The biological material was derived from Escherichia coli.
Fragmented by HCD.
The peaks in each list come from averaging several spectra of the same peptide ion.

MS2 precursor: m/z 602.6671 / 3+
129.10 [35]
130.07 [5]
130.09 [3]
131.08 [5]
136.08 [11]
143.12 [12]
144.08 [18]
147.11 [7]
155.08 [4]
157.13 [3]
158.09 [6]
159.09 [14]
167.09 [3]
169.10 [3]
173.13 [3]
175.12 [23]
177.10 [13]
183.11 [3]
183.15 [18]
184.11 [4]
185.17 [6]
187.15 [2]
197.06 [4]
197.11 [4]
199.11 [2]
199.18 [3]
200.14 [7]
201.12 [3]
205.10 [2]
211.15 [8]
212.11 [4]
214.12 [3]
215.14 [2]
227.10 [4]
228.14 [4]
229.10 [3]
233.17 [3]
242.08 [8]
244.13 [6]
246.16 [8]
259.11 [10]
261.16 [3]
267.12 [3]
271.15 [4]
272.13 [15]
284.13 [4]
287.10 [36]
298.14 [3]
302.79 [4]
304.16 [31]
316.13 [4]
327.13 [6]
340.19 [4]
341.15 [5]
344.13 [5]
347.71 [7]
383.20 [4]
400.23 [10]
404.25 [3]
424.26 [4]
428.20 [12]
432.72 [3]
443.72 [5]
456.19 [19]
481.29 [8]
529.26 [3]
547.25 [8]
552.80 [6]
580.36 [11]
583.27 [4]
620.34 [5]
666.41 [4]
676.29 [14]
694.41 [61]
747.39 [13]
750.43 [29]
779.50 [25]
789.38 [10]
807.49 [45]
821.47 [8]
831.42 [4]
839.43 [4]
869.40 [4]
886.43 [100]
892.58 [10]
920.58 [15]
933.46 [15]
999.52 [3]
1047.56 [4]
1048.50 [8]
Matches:
1. (cam)-GRPIVNLLPLEQDER	99%
Intensity explained: 50%
Cleavages seen: 11 of 14
Protein's organism: Escherichia coli
Order not shown by the fragments: G1-R2, P3-I4, Q12-D13
Ions assigned:
175.12 y1
304.16 y2
547.25 y4
676.29 y5
789.38 y6
886.43 y7
443.72 y7^2+
999.52 y8
271.15 b2
481.29 b4
580.36 b5
694.41 b6
347.71 b6^2+
807.49 b7
404.25 b7^2+
920.58 b8
158.09 y1-NH3
869.40 y7-NH3
666.41 a6
779.50 a7
892.58 a8
183.15 int PI-CO
200.14 int NL-CO
211.15 int PI
214.12 int VN
228.14 int NL
340.19 int PLE
424.26 int PIVN
583.27 int PLEQD